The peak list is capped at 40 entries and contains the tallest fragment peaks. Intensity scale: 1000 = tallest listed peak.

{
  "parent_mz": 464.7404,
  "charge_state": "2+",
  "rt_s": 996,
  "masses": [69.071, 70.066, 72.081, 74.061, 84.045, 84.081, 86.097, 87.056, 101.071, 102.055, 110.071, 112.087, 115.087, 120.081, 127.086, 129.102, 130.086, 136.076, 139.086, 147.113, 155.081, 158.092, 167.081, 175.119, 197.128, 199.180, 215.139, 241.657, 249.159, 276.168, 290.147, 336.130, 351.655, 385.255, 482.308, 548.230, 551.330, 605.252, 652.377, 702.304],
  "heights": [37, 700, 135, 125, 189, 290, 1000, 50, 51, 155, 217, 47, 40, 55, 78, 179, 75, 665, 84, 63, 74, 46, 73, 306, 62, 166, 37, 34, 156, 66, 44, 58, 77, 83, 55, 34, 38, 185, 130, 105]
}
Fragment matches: y1 = 175.119, y2 = 290.147, y4 = 548.230, y5 = 605.252, y6 = 702.304, y6++ = 351.655, y1-NH3 = 158.092, a2 = 199.180, int(PG-CO) = 127.086, int(PG) = 155.081, P immonium = 70.066, E-H2O immonium = 84.045, L/I immonium = 86.097, E immonium = 102.055, R-NH3 immonium = 112.087
Proposed peptides:
1. LIPGEEDR	secure, 99%
Formula: C39H65N11O15; Explained intensity: 53%; Stretches of unproven order: none

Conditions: The proteins were cleaved with trypsin. Fragmentation used: HCD.